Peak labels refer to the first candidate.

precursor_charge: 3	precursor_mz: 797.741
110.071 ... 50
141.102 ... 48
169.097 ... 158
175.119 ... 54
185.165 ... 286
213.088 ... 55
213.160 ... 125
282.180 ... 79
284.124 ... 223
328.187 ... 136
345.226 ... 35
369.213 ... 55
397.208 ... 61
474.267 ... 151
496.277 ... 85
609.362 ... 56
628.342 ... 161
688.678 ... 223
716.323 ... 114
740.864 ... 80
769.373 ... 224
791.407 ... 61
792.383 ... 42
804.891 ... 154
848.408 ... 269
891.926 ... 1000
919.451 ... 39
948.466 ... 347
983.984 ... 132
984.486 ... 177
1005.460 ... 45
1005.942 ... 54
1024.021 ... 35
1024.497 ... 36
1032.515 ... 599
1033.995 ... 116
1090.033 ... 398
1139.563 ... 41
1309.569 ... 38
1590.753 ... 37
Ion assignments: [(141.102, "PA-CO internal"), (169.097, "PA internal"), (175.119, "y1"), (185.165, "a2"), (213.088, "DP internal"), (213.160, "b2"), (282.180, "PAI internal"), (284.124, "DPA internal"), (328.187, "b3"), (345.226, "y3"), (369.213, "PAIS internal"), (397.208, "DPAI internal"), (474.267, "y4"), (496.277, "b5"), (609.362, "b6"), (688.678, "y20^3"), (740.864, "y13^2"), (769.373, "y14^2"), (804.891, "y15^2"), (848.408, "y16^2"), (891.926, "y17^2"), (948.466, "y18^2"), (983.984, "y19^2"), (984.486, "y19^2 13C"), (1032.515, "y20^2"), (1090.033, "y21^2"), (1139.563, "y22^2")]
Peptide: IVDPAISSAGPAGSYRPYDEGLR
Reliability: very strong
Alternatives: n/a
Chemical formula: C105H163N29O35
Calculated mass: 2390.1866 Da
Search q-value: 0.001
Protein match: Lysosomal alpha-glucosidase (Gaa, P70699)
Position in protein: 441-463
Observed mass: 2390.201 Da

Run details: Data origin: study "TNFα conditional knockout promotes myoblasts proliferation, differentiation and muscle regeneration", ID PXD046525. Organism of origin: Mus musculus. The sample: material: primary myoblasts; genotype: floxed control (Tnf flox); time: 2 days differentiation; extract: cytoplasmic protein fraction. Cleavage enzyme: trypsin. Instrument: Orbitrap Exploris 480, HCD.